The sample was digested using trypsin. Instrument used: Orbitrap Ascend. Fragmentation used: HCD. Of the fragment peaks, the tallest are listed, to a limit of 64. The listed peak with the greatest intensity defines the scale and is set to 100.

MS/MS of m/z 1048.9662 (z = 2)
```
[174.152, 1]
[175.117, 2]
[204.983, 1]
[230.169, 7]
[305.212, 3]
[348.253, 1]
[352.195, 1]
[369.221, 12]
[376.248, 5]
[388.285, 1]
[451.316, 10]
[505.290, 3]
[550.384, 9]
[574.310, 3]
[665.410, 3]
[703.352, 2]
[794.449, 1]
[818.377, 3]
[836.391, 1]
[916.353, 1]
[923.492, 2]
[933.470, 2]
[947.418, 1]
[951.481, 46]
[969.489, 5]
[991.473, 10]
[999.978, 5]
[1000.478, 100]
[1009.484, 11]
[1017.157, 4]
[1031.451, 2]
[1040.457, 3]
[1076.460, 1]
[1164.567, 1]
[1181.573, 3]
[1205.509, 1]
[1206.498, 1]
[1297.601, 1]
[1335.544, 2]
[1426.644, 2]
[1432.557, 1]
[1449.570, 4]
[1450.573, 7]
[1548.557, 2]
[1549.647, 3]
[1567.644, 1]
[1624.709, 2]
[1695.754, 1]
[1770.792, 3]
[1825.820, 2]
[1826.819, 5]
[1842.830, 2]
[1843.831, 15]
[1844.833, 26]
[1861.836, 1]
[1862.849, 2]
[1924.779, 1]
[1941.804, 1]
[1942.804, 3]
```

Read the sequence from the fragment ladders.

From precursor m/z 1048.9662 and charge 2+, the neutral mass comes to 2095.918 Da.

Reading from the C-terminal end, the y series starts at water plus a proton (19.018):
y1 451.316: +432.298 = K(+304.21)
y2 550.384: +99.068 = V
y3 665.410: +115.026 = D
y4 794.449: +129.039 = E
y5 923.492: +129.043 = E
y7 1181.573: +258.081 = tentatively E + E
Spacing between the final y ion and MH+: 915.35 = a gap (residues unknown)

b ions: N-terminus first, starting mass one proton (1.007):
b1 376.248: +375.241 = A with the terminal +304.21
b2 505.290: +129.042 = E
b(n) 916.353: +411.063 = a gap (residues unknown)

Sequence with mass gaps: [TMTpro]-AE<411.063><258.081>EEDVK[TMTpro].

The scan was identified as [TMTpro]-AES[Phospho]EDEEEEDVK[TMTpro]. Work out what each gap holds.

Gap 411.063 -> S[Phospho]ED (411.068)
Gap 258.081 -> EE (258.085)
Total: 2095.933 Da calculated, 2095.918 Da from the precursor.

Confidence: very strong
Explained peaks:
m/z 451.32: y1
m/z 550.38: y2
m/z 665.41: y3
m/z 794.45: y4
m/z 923.49: y5
m/z 1181.57: y7
m/z 376.25: b1
m/z 505.29: b2
m/z 916.35: b5
m/z 574.31: b3-98
m/z 703.35: b4-98
m/z 818.38: b5-98
m/z 947.42: b6-98
m/z 1076.46: b7-98
m/z 1205.51: b8-98
m/z 1449.57: b10-98
m/z 348.25: a1
m/z 999.98: precursor-98(2+)
m/z 1040.46: precursor-17(2+)
m/z 305.21: intact tag